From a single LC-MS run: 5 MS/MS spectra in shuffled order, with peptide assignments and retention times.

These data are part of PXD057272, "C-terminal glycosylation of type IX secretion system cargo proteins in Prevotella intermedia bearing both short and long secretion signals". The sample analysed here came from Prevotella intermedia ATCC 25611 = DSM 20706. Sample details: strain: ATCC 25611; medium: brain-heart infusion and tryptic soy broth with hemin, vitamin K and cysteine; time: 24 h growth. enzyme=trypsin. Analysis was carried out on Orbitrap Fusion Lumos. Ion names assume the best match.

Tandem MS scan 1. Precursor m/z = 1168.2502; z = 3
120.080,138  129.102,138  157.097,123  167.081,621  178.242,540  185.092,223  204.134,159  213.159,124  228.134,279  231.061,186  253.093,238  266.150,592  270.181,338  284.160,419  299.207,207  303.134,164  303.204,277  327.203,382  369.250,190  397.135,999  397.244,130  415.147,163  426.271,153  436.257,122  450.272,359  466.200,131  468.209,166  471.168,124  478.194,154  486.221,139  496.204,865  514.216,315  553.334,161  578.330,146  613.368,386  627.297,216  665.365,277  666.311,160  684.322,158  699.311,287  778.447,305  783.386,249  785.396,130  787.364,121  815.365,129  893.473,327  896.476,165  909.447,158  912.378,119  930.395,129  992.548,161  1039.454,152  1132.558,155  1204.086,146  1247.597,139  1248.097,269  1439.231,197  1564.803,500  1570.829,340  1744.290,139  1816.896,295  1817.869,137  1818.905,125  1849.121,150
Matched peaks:
mz,ion
120.080,immonium F
129.102,y1-18
157.097,internal-GV
167.081,internal-PS-18
185.092,internal-PS
204.134,y2
213.159,internal-VI
228.134,internal-QV
231.061,b2
253.093,internal-HD
266.150,internal-PSV-18
270.181,internal-VIG
284.160,internal-PSV
303.204,y3
369.250,internal-VIGV
397.135,b4-18
397.244,internal-PSVI
415.147,b4
450.272,y4
486.221,a5
496.204,b5-18
514.216,b5
553.334,internal-PSVIGV
578.330,y5
627.297,b6
665.365,y6
666.311,b7-18
684.322,b7
699.311,internal-PYSVHD
778.447,y7
783.386,b8
893.473,y8
896.476,b9
992.548,y9
1204.086,y22^2
1247.597,y23^2
1248.097,y23^2 M+1
1564.803,y14
1816.896,y16
Best hit: DDPSVIGVILSGSPYSVHDPEAFQVDLSQFVGK - 99%
RT (min): 63.9

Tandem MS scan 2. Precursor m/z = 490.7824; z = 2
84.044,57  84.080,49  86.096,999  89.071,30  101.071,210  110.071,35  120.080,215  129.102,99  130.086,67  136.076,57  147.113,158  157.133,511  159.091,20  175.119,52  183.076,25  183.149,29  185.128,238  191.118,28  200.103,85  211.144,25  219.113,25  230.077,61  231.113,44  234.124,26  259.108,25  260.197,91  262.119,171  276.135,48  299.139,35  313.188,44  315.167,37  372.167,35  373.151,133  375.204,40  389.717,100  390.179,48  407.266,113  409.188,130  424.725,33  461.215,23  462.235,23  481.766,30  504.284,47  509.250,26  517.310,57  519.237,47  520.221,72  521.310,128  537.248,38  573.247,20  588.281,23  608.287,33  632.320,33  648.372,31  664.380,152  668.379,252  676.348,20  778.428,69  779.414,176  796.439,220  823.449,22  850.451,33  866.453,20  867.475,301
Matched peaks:
mz,ion
84.044,immonium Q-17
84.080,immonium K-17
86.096,immonium L/I
101.071,immonium Q
120.080,immonium F
129.102,y1-18
130.086,y1-17
147.113,y1
157.133,a2
185.128,b2
200.103,internal-AQ
234.124,internal-FN-28
260.197,y2
262.119,internal-FN
276.135,internal-QF
313.188,b3
375.204,internal-NFL
390.179,internal-QFN
407.266,y3
409.188,internal-FNF
461.215,internal-AQFN
504.284,y4-17
521.310,y4
537.248,internal-QFNF
668.379,y5
779.414,y6-17
796.439,y6
850.451,y7-17
867.475,y7
Best hit: LAQFNFLK - 99%
RT (min): 40.8

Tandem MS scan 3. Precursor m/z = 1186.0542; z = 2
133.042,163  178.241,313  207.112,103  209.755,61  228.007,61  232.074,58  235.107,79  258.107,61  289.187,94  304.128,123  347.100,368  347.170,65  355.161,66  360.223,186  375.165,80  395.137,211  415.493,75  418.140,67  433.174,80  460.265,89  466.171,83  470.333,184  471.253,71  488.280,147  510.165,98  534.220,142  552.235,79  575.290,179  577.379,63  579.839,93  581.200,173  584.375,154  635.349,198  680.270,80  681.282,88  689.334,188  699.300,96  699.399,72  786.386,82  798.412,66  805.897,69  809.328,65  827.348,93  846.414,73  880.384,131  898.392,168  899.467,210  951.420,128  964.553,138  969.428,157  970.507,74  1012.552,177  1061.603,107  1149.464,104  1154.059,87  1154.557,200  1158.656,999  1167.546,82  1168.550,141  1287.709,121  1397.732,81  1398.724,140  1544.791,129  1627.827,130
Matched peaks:
mz,ion
133.042,immonium C(cam)
207.112,a2
235.107,b2
347.100,internal-C[Carbamidomethyl]AD
355.161,internal-QEP
395.137,b3
433.174,internal-ADVM[Oxidation]
460.265,internal-PPHK
466.171,b4
470.333,y4
510.165,internal-YC[Carbamidomethyl]AD
575.290,internal-PPHKD
579.839,y10^2
581.200,b5
584.375,y5
635.349,y11-18^2
680.270,b6
689.334,internal-PPHKDN
699.399,y6
846.414,y14^2
964.553,y8
1061.603,y9
1154.059,p-64^2
1154.557,p-64^2 M+1
1158.656,y10
1287.709,y11
1397.732,y12-18
1398.724,y12-17
1544.791,y13
1627.827,y14-64
Best hit: AYC[Carbamidomethyl]ADVM[Oxidation]EQEPPHKDNPLLK - 99%
RT (min): 28.2

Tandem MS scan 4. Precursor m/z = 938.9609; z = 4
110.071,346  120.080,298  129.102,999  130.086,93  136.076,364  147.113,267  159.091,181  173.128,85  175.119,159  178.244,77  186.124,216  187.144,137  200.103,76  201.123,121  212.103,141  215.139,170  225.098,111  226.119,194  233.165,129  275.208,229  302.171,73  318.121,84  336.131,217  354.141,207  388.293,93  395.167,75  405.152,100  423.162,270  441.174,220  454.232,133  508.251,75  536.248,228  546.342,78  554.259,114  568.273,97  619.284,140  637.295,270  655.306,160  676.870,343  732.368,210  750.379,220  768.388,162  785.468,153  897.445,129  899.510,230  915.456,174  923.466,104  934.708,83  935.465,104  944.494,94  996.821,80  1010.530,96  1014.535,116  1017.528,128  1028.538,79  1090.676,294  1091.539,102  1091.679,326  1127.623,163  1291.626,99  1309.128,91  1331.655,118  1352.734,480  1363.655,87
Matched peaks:
mz,ion
110.071,immonium H
120.080,immonium F
129.102,y1-18
130.086,y1-17
136.076,immonium Y
147.113,y1
159.091,immonium W
173.128,internal-SI-28
186.124,internal-GK
187.144,internal-IT-28
201.123,internal-SI
212.103,internal-NP
215.139,internal-IT
225.098,internal-SH
226.119,internal-PQ
275.208,y2
302.171,internal-SIT
336.131,b3-18
354.141,b3
388.293,y3
423.162,b4-18
441.174,b4
454.232,internal-PQLD
536.248,b5-18
554.259,b5
568.273,internal-PQLDN
637.295,b6-18
655.306,b6
676.870,y11^2
750.379,b7-18
768.388,b7
785.468,y6
897.445,b8-18
899.510,y7
915.456,b8
934.708,p-17^4
1010.530,b9-18
1014.535,y8
1017.528,y17^2
1028.538,b9
1127.623,y9
1352.734,y11
Best hit: ESHSITIFIGEDDKM[Oxidation]FYGEGKPQLDNPNWLKK - 99%
RT (min): 40.7

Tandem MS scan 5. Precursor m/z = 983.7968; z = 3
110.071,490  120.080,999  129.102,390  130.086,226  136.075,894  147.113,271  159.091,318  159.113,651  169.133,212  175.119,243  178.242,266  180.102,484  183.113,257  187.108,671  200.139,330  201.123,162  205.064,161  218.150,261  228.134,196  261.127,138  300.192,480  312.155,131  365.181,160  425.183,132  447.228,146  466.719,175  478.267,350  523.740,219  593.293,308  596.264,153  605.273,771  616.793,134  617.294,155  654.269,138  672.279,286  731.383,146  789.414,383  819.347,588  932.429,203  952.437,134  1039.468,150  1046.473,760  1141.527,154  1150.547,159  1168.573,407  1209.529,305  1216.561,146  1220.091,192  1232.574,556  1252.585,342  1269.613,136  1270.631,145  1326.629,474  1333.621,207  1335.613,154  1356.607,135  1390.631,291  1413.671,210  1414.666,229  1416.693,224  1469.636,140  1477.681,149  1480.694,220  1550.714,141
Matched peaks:
mz,ion
110.071,immonium H
120.080,immonium F
129.102,y1-18
130.086,y1-17
136.075,immonium Y
147.113,y1
159.113,y3^2
200.139,y2-18
201.123,y2-17
218.150,y2
228.134,internal-LN
300.192,y3-17
425.183,internal-NYF
466.719,b8^2
523.740,b9^2
596.264,b10-18^2
605.273,b10^2
616.793,y10^2
617.294,y10^2 M+1
654.269,b6-18
672.279,b6
731.383,y6
819.347,b7
932.429,b8
1046.473,b9
1168.573,y10-64
1209.529,b10
1232.574,y10
1333.621,y11
1356.607,b11
1416.693,y12-64
1480.694,y12
Best hit: HM[Oxidation]TASQFLNYFLFTPEM[Oxidation]QHNYVAK - 99%
RT (min): 46.2